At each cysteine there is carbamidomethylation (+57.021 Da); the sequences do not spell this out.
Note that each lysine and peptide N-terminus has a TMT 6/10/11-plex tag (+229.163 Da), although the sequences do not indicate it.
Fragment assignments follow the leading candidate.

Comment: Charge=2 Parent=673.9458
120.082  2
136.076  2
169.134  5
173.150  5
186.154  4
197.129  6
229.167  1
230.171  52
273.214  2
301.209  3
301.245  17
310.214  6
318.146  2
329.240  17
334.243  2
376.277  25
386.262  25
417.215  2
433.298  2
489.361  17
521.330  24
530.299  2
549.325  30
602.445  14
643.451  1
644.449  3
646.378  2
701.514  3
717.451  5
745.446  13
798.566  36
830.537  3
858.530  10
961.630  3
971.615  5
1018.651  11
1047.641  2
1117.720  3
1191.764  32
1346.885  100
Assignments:
- 136.08: Y immonium
- 169.13: int PV-CO
- 197.13: int PV
- 230.17: whole tag
- 301.25: a1
- 310.21: int PVI
- 318.15: int GYP
- 329.24: b1
- 376.28: y1
- 386.26: b2
- 417.22: int GYPV
- 489.36: y2
- 521.33: a3
- 549.33: b3
- 602.45: y3
- 646.38: b4
- 701.51: y4
- 717.45: a5
- 745.45: b5
- 798.57: y5
- 830.54: a6
- 858.53: b6
- 961.63: y6
- 971.62: b7
- 1018.65: y7
- 1346.89: p
Top candidate: VGYPVIIK
Certainty: near certain
Modifications: only the fixed ones; Precursor error: +2.3 ppm; Share of listed intensity explained: 87%; Backbone bonds with an ion: 7 of 7; Source protein: Biotin carboxylase (accC2, Q0K6X4); Residues: 152-159; Taxon: Cupriavidus necator; Precursor neutral mass: 1345.877 Da; Order not fixed by the main ion series: none

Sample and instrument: Taxonomy: Cupriavidus necator H16. Conditions of this sample: strain: H16; material: cells. Peptides were produced with trypsin as the protease. Spectra were acquired on Q Exactive. Charge deconvolution was applied to those fragments whose charge was readable.